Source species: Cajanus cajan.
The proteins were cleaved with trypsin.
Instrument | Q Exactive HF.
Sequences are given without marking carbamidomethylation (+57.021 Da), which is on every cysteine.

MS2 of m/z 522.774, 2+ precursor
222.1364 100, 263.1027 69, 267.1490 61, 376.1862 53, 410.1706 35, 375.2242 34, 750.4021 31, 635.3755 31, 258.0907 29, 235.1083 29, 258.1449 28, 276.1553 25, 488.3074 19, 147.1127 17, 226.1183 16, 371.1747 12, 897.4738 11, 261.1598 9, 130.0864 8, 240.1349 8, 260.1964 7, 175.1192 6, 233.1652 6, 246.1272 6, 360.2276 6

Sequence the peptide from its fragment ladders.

Taking the precursor at m/z 522.774 with its charge of 2+, we get a neutral mass of 1043.533 Da.

The y ions, taken from the C-terminus, build up from water plus a proton (19.018):
y1 147.1127: +128.0949 = K
y2 276.1553: +129.0426 = E
y3 375.2242: +99.0689 = V
y4 488.3074: +113.0832 = L/I
y5 635.3755: +147.0681 = F
y6 750.4021: +115.0266 = D
y7 897.4738: +147.0717 = F
Last y -> MH+ (whole peptide): 147.07 = F

The matched peptide is FFDFLVEK, calculated mass 1043.533 Da. The steps do not tell L from I, so the letters chosen there are not shown by the ladders.

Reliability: 0.99
Peak identities: 130.0864: y1-NH3, 147.1127: y1, 233.1652: FL-CO internal, 235.1083: FD-CO internal, 258.1449: y2-H2O, 261.1598: FL internal, 263.1027: FD internal, 267.1490: a2, 276.1553: y2, 360.2276: FLV internal, 375.2242: y3, 376.1862: DFL internal, 410.1706: b3, 488.3074: y4, 635.3755: y5, 750.4021: y6, 897.4738: y7